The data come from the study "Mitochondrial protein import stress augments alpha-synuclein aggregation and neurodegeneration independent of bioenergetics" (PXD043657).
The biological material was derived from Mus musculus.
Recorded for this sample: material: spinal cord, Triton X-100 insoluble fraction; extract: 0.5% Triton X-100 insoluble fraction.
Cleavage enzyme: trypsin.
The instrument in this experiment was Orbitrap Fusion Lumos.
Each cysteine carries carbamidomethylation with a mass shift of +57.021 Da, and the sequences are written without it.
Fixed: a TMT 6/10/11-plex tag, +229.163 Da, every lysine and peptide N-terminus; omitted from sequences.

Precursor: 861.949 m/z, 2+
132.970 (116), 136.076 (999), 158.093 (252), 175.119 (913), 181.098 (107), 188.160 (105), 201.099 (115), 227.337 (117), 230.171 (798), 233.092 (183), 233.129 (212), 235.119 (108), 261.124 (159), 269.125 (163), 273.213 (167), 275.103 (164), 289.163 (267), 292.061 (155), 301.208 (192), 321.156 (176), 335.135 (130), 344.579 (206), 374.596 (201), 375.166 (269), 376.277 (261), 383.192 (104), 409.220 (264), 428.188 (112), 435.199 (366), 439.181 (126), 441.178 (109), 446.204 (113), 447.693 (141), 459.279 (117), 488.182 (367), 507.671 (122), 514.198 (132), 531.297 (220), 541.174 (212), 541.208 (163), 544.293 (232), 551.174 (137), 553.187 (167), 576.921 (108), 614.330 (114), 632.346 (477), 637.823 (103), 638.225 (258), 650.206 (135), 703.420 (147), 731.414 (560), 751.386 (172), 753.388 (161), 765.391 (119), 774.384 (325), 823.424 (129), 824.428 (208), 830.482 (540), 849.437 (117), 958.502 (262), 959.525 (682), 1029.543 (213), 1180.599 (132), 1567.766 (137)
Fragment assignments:
* 175.119 = y1 +R
* 289.163 = y2 +N
* 765.391 = y6
* 301.208 = b1 +A
* 544.293 = b3 +QD
* 774.384 = b5 +TE
* 958.502 = b7 +LA
* 1029.543 = b8 +A
* 158.093 = y1-NH3
* 273.213 = a1
* 136.076 = Imm-Y
* 230.171 = intact tag
Likeliest peptide: AQDTELAAYLENR
Certainty: 99%
Alternative assignments: none close
Modifications: only the fixed ones | Molecular formula: C71[13C]4H120N19[15N]O26 | Monoisotopic mass: 1721.8787 Da | Share of listed intensity explained: 32% | Bond coverage: 7 of 12 | Measured neutral mass: 1721.883 Da